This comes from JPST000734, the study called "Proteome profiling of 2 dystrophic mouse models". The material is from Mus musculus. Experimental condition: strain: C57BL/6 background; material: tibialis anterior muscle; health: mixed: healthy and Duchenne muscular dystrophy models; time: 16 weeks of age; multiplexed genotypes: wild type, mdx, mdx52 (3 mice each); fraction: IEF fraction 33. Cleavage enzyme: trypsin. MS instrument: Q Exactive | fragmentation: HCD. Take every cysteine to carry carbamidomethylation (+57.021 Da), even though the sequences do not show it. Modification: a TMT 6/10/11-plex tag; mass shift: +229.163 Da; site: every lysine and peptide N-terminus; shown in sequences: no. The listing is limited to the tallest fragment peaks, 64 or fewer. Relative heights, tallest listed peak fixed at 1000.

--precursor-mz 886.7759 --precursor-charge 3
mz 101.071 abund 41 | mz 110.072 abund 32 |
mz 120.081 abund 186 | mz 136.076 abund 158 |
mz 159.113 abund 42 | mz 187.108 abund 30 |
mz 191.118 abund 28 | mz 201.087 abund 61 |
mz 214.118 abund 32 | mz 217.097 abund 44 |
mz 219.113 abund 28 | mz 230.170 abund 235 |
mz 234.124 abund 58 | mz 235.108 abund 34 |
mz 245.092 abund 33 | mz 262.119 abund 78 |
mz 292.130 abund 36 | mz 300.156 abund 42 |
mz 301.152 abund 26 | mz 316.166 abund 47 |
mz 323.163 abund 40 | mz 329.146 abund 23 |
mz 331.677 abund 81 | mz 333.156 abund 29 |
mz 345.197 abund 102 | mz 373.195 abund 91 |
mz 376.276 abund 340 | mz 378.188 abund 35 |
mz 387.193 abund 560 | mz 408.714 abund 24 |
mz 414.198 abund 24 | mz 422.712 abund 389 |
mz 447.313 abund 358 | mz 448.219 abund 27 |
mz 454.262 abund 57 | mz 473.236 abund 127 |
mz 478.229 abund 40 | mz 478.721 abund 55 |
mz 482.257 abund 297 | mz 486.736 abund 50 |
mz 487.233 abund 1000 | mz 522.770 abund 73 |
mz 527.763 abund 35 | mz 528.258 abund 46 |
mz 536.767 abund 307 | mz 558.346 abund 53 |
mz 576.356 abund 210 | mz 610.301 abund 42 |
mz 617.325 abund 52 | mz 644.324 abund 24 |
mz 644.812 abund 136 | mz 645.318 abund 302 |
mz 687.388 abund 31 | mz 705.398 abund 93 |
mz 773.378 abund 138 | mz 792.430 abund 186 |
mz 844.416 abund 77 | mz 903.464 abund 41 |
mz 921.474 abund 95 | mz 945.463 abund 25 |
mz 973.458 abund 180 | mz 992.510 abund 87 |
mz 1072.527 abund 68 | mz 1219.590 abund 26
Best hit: N(deam)HYQAEVFSVNFAESEEAK
Assignment confidence: 0.99
Mods: deamidation on N1
Chemical formula: C113[13C]8H178N26[15N]2O39
Calculated mass: 2657.3015 Da
Mass error: +1.6 ppm
Matched intensity: 93%
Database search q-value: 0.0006
Neutral mass: 2657.306 Da
Stretches of unproven order: S9-F12
Annotation:
m/z 376.276: y1 +K
m/z 447.313: y2 +A
m/z 576.356: y3 +E
m/z 705.398: y4 +E
m/z 792.430: y5 +S
m/z 921.474: y6 +E
m/z 992.510: y7 +A
m/z 345.197: b1 +N(deam)
m/z 482.257: b2 +H
m/z 645.318: b3 +Y
m/z 323.163: b3^2
m/z 773.378: b4 +Q
m/z 387.193: b4^2
m/z 844.416: b5 +A
m/z 422.712: b5^2
m/z 973.458: b6 +E
m/z 487.233: b6^2
m/z 1072.527: b7 +V
m/z 536.767: b7^2
m/z 1219.590: b8 +F
m/z 610.301: b8^2
m/z 558.346: y3-H2O
m/z 687.388: y4-H2O
m/z 903.464: y6-H2O
m/z 378.188: b4-H2O^2
m/z 414.198: b5-NH3^2
m/z 478.229: b6-H2O^2
m/z 478.721: b6-NH3^2
m/z 527.763: b7-H2O^2
m/z 528.258: b7-NH3^2
m/z 644.812: b9-H2O^2
m/z 454.262: a2
m/z 617.325: a3
m/z 945.463: a6
m/z 159.113: internal SV-CO
m/z 187.108: internal SV
m/z 191.118: internal FA-CO
m/z 201.087: internal AE
m/z 214.118: internal VN
m/z 217.097: internal FS-H2O
m/z 219.113: internal FA
m/z 234.124: internal NF-CO
m/z 235.108: internal FS
m/z 262.119: internal NF
m/z 292.130: internal YQ
m/z 300.156: internal AEV
m/z 301.152: internal SVN
m/z 329.146: internal QAE
m/z 333.156: internal NFA
m/z 448.219: internal FSVN
m/z 101.071: imm Q
m/z 110.072: imm H
m/z 120.081: imm F
m/z 136.076: imm Y
m/z 230.170: tag ion